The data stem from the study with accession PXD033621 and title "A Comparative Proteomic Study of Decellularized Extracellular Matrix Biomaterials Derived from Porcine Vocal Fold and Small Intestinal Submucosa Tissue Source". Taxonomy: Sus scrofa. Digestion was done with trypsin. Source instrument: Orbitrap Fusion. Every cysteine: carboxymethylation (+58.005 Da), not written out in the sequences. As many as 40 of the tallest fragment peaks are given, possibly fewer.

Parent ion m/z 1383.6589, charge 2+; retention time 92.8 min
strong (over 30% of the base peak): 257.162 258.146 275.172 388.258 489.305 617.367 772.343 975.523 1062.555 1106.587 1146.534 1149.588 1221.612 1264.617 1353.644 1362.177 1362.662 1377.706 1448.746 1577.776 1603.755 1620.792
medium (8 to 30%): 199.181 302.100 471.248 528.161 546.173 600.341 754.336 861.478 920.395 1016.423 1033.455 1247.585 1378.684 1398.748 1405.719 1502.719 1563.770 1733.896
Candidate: LLEDGEDFNLGDALDSSNSR[+0.9840]QTIQK
Reliability: 90%
Chemical formula: C115H184N32O47
Error: +1.5 ppm
Share of listed intensity explained: 71%
Cleavages seen: 16 of 24
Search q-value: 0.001
Source protein: Keratin 18 (KRT18, A0A5G2RBD3)
Protein positions: 382-406
Organism: Sus scrofa
Order not fixed by the main ion series: L1-D4, G5-D7, F8-N9, S19-R20, Q24-K25
Fragment assignments:
1264.62	y11
617.37	y5
1149.59	y10
1620.79	y15
772.34	b7
1146.53	b10
489.31	y4
388.26	y3
1603.76	y15-17
258.15	y2-17
975.52	y8
275.17	y2
1448.75	y13
1062.56	y9
257.16	y2-18
1377.71	y12
1033.46	b9
1247.59	y11-17
302.10	internal-EDG
600.34	y5-17
1733.90	y16
1016.42	b9-17
1502.72	b14
471.25	b4
1563.77	y14
861.48	y7
199.18	a2
754.34	b7-18